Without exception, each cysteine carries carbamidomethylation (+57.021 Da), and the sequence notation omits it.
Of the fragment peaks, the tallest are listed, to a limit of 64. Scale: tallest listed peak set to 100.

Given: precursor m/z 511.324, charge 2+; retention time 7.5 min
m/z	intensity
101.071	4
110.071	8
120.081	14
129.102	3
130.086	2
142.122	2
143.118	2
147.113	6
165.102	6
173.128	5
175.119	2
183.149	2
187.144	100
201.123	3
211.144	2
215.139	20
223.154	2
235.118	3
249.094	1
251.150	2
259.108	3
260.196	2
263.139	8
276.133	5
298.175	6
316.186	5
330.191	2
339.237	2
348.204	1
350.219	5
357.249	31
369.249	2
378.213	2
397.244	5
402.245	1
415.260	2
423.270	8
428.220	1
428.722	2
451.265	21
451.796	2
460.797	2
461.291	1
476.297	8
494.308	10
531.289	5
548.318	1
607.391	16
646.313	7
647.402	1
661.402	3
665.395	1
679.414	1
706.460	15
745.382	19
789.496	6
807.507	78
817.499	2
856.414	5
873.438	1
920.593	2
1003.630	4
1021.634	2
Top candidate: TLTVLHPLK, probability 99%
PTMs: none
Calculated monoisotopic mass: 1020.6332 Da
Share of listed intensity explained: 77%
Cleavages seen: 8 of 8
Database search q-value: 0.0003
Measured neutral mass: 1020.633 Da
Order taken from the database: none
Matched peaks: y1 at 147.113; y2 at 260.196; y3 at 357.249; y4 at 494.308; y5 at 607.391; y6 at 706.460; y7 at 807.507; y8 at 920.593; y8++ at 460.797; b2 at 215.139; b3 at 316.186; b6 at 665.395; y1-H2O at 129.102; y1-NH3 at 130.086; y3-H2O at 339.237; y4-H2O at 476.297; y7-H2O at 789.496; y8-H2O++ at 451.796; b3-H2O at 298.175; b4-H2O at 397.244; a2 at 187.144; prec at 1021.634; TV-CO internal at 173.128; PL-CO internal at 183.149; TV internal at 201.123; PL internal at 211.144; LH-CO internal at 223.154; HP internal at 235.118; LH internal at 251.150; LHP internal at 348.204; VLH internal at 350.219; TVLH internal at 451.265; imm. H at 110.071

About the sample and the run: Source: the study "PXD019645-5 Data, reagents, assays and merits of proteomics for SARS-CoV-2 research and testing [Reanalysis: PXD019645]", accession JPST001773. Cleavage enzyme: trypsin. Instrument = Orbitrap Fusion Lumos.